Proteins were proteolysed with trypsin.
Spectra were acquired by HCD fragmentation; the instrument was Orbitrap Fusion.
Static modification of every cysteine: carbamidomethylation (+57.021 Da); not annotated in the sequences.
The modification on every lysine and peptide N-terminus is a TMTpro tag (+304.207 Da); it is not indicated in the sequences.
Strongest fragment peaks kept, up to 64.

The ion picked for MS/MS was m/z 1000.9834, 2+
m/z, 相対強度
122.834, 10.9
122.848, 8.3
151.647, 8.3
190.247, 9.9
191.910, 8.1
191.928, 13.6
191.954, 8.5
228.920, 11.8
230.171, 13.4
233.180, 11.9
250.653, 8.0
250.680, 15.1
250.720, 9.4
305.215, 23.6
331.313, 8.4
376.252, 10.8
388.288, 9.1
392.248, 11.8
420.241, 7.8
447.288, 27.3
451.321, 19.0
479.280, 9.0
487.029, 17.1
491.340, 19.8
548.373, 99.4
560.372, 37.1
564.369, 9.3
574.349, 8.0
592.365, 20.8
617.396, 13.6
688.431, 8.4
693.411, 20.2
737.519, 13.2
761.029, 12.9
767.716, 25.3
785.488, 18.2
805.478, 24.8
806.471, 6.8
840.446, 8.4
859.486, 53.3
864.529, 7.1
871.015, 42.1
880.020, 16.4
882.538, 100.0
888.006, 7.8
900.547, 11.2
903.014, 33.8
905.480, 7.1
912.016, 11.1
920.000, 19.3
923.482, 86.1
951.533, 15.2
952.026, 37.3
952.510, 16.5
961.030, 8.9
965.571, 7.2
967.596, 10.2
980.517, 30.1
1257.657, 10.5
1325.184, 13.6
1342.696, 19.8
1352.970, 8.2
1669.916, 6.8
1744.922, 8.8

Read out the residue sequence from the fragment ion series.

Neutral precursor mass: 1999.952 Da, from m/z 1000.9834 at charge 2+.

Stepping through the y ions from the C-terminus, beginning from water plus a proton (19.018):
y1 451.321: +432.303 = K(+304.21)
y2 548.373: +97.052 = P
y ion 980.517: +432.144 = a stretch of undetermined residues
Taking the last y ion from MH+ leaves 1020.44 = a stretch of undetermined residues

Reading from the N-terminal end, the b series starts at a proton (1.007):
b1 392.248: +391.241 = S with the terminal +304.21
b2 479.280: +87.032 = S
b3 592.365: +113.085 = L/I
b4 693.411: +101.046 = T
b5 840.446: +147.035 = M(+15.99)

Joining the ladders at b 840.446 and y 980.517: 181.00 = T(+79.97)

The steps fix SSLTM[Oxidation]T[Phospho]<432.144>PK, where a mass stands for residues that they leave open. Any L could be I.

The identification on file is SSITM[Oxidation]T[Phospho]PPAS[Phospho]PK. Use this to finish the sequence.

PPAS[Phospho] accounts for the 432.144 gap (calc. 432.141).
Whole peptide: calculated 1999.959 Da, measured 1999.952.

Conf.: confident
Explained peaks:
| m/z | ion |
|---|---|
| 305.215 | whole tag |
| 392.248 | b1 |
| 451.321 | y1 |
| 479.280 | b2 |
| 548.373 | y2 |
| 564.369 | a3 |
| 574.349 | b3-H2O |
| 592.365 | b3 |
| 617.396 | y3-H3PO4 |
| 688.431 | y4-H3PO4 |
| 693.411 | b4 |
| 785.488 | y5-H3PO4 |
| 840.446 | b5 |
| 882.538 | y6-H3PO4 |
| 923.482 | b6-H3PO4 |
| 980.517 | y6 |